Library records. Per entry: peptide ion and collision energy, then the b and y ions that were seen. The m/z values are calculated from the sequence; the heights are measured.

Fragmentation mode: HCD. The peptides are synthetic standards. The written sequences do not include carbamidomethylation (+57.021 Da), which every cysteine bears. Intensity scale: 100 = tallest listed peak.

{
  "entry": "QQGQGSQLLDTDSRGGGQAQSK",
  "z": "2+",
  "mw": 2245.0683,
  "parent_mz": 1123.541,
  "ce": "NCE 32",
  "mz": [234.145,257.124,314.146,362.203,433.241,732.363,902.943,966.972,975.497,995.483,1050.489,1059.512,1090.524,1191.571,1306.598,1419.682,1532.766,1804.878,1989.958],
  "int": [24,15,21,14,22,19,15,15,100,66,23,26,24,77,65,59,29,34,14],
  "assignment": ["y2","b2","b3","y3","y4","y8","y18^2","y19^2","y10","y20^2","b21^2","y21^2","y11","y12","y13","y14","y15","y18","y20"]
}

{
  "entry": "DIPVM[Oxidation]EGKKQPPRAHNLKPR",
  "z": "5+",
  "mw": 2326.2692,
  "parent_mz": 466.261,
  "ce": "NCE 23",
  "mz": [229.118,272.172,314.200,400.267,481.288,513.351,523.986,542.994,586.008,593.352,635.020,657.381,668.042,721.429],
  "int": [100,4,4,7,8,3,2,12,8,20,48,8,10,3],
  "assignment": ["b2","y2","y5^2","y3","y12^3","y4","y13^3","y14^3","y15^3","y10^2","y16^3","y11^2","y17^3","y12^2"]
}

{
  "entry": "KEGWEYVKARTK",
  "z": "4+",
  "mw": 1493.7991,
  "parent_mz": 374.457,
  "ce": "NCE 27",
  "mz": [147.113,234.826,238.153,248.160,251.126,258.145,289.180,302.200,315.166,332.194,351.735,394.221,404.262,413.228,433.266,450.238,475.299,497.788,501.246,546.280,590.827,603.394,619.338,630.288,702.462,793.352],
  "int": [3,3,4,2,7,7,33,40,6,8,65,2,5,5,100,31,50,49,25,1,6,50,8,18,8,3],
  "assignment": ["y1","y6^3","y4^2","y2","b4^2","b2","y7^3","y5^2","b3","y8^3","y6^2","y9^3","y3","y10^3","y7^2","b11^3","y4","y8^2","b4","b9^2","y9^2","y5","y10^2","b5","y6","b6"]
}

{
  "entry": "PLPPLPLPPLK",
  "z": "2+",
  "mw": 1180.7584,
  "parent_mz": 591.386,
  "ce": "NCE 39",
  "mz": [147.113,211.144,260.197,308.197,357.250,389.265,405.250,437.792,454.302,518.334,567.386,615.386,728.471,777.523,825.523,874.576,1084.713],
  "int": [68,82,26,78,87,10,31,68,10,63,47,71,16,32,85,100,5],
  "assignment": ["y1","b2","y2","b3","y3","y7^2","b4","y8^2","y4","b5","y5","b6","b7","y7","b8","y8","y10"]
}

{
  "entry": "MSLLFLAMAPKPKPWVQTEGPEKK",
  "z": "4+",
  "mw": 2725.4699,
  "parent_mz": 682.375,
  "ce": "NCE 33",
  "mz": [147.113,219.080,275.208,558.325,649.841,674.700,687.367,712.394,761.417,762.414,788.415,799.112,826.462,836.806,865.817,874.988,910.507,916.473,976.027,1011.546,1015.542,1068.088,1141.622,1198.164,1298.674],
  "int": [31,59,28,22,29,18,17,40,67,66,28,33,13,22,22,100,54,25,55,89,10,38,28,10,21],
  "assignment": ["y1","b2","y2","y5","y11^2","y18^3","y6","y19^3","y20^3","y13^2","y7","y21^3","y14^2","y22^3","y23^3","y15^2","y16^2","y8","y17^2","y18^2","y9","y19^2","y20^2","y21^2","y11"]
}

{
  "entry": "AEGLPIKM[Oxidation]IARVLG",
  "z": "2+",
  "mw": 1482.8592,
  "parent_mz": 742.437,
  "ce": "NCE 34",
  "mz": [189.123,201.087,258.108,371.193,444.293,452.276,468.245,508.818,515.330,557.344,581.329,598.845,613.886,628.414,642.397,648.379,704.921,706.918,775.449,903.544,1016.628,1113.681,1283.787],
  "int": [2,28,100,8,4,11,4,3,10,43,1,6,3,13,7,3,5,2,14,14,6,50,3],
  "assignment": ["y2","b2","b3","b4","y4","y8^2","b5","y9^2","y5","y10^2","b6","b11^2","y11^2","y6","y12^2","b12^2","b13^2","y13^2","y7","y8","y9","y10","y12"]
}

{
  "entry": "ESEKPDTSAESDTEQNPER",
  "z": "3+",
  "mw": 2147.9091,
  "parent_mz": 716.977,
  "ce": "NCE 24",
  "mz": [175.119,322.162,401.214,437.207,473.212,494.720,515.257,537.733,538.236,571.272,581.249,638.762,643.316,686.299,689.286,753.808,772.358,817.837,873.406,874.858,945.416,987.906,988.433,1074.459,1075.465,1204.508,1276.518],
  "int": [14,12,93,20,8,11,68,69,46,7,49,100,78,12,50,47,48,55,50,53,16,11,44,22,61,14,13],
  "assignment": ["y1","y5^2","y3","y7^2","b9^2","y8^2","y4","b10^2","y9^2","b5","b11^2","b12^2","y5","b6","b13^2","b14^2","y6","b15^2","y7","b16^2","b9","b18^2","y8","b10","y9","y10","b12"]
}